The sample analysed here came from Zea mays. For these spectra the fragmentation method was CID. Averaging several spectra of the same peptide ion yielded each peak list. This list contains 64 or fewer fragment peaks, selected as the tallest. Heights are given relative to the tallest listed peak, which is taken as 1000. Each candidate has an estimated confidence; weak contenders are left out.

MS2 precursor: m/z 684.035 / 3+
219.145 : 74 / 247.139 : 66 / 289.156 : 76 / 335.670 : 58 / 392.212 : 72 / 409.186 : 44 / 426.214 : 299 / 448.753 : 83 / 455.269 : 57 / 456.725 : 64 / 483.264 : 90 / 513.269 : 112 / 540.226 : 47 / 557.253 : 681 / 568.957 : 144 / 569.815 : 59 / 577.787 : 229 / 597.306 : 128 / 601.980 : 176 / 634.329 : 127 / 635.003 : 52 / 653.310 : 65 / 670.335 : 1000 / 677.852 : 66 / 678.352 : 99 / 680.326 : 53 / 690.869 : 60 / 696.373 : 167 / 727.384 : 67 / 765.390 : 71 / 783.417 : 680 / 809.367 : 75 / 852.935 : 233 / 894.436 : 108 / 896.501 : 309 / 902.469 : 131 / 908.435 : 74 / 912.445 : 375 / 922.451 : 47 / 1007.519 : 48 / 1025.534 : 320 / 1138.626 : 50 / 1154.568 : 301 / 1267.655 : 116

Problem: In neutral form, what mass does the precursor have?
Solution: The value is 2049.083 Da, the product of (m/z − 1.00728) and 3.

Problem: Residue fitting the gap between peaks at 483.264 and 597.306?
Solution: Measured gap 114.042 versus residue mass 114.043: a match to asparagine (N).

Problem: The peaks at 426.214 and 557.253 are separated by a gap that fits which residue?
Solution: Gap 131.039: methionine (M), residue mass 131.040.

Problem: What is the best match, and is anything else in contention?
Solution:
1. FVVHNVSELELLLMHNR	secure, 99%

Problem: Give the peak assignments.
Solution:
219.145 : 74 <a_2> / 247.139 : 66 <b_2> / 289.156 : 76 <y_2> / 335.670 : 58 <y_5++> / 392.212 : 72 <n/a> / 409.186 : 44 <y_3-NH3> / 426.214 : 299 <y_3> / 448.753 : 83 <y_7++> / 455.269 : 57 <a_4> / 456.725 : 64 <b_8++> / 483.264 : 90 <b_4> / 513.269 : 112 <b_9++> / 540.226 : 47 <y_4-NH3> / 557.253 : 681 <y_4> / 568.957 : 144 <y_14+++> / 569.815 : 59 <y_9++> / 577.787 : 229 <b_10++> / 597.306 : 128 <b_5> / 601.980 : 176 <y_15+++> / 634.329 : 127 <b_11++> / 635.003 : 52 <y_16+++> / 653.310 : 65 <y_5-NH3> / 670.335 : 1000 <y_5> / 677.852 : 66 <y_11++> / 678.352 : 99 <precursor-NH3+++> / 680.326 : 53 <n/a> / 690.869 : 60 <b_12++> / 696.373 : 167 <b_6> / 727.384 : 67 <y_12++> / 765.390 : 71 <b_7-H2O> / 783.417 : 680 <n/a> / 809.367 : 75 <n/a> / 852.935 : 233 <y_14++> / 894.436 : 108 <b_8-H2O> / 896.501 : 309 <y_7> / 902.469 : 131 <y_15++> / 908.435 : 74 <n/a> / 912.445 : 375 <b_8> / 922.451 : 47 <n/a> / 1007.519 : 48 <b_9-H2O> / 1025.534 : 320 <b_9> / 1138.626 : 50 <y_9> / 1154.568 : 301 <b_10> / 1267.655 : 116 <b_11>